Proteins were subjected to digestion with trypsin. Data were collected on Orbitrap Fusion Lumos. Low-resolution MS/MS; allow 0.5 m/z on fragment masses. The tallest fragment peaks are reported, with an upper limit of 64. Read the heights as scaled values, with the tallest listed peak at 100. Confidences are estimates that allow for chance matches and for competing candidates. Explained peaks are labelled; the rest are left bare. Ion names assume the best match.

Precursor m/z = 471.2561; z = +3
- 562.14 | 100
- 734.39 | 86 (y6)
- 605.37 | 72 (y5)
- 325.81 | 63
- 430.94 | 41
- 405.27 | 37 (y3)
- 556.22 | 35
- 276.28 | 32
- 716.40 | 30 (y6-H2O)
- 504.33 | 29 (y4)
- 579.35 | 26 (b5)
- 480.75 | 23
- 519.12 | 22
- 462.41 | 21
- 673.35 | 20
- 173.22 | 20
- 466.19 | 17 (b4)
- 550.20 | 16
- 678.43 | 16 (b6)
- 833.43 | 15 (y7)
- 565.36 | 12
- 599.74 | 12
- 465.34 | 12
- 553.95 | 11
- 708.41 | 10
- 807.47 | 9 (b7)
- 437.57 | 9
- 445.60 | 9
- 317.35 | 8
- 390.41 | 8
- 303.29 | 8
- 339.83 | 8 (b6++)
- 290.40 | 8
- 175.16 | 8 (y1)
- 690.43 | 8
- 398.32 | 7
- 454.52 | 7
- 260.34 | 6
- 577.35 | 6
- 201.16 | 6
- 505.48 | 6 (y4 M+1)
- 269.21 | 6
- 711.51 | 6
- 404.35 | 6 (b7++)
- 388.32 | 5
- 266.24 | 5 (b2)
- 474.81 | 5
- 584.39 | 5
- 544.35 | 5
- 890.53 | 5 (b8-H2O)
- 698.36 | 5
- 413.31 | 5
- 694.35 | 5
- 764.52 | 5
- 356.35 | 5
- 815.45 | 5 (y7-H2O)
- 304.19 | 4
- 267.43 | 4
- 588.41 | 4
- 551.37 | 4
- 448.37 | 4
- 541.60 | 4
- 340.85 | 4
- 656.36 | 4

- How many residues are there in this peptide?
  Peptide length = 12 residues.

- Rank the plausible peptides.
  HKAEIVETVTER
Chance of being right: 99%

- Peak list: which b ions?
  b2, b4, b5, b6 and b7.

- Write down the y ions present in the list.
  y1, y3, y4, y5, y6 and y7.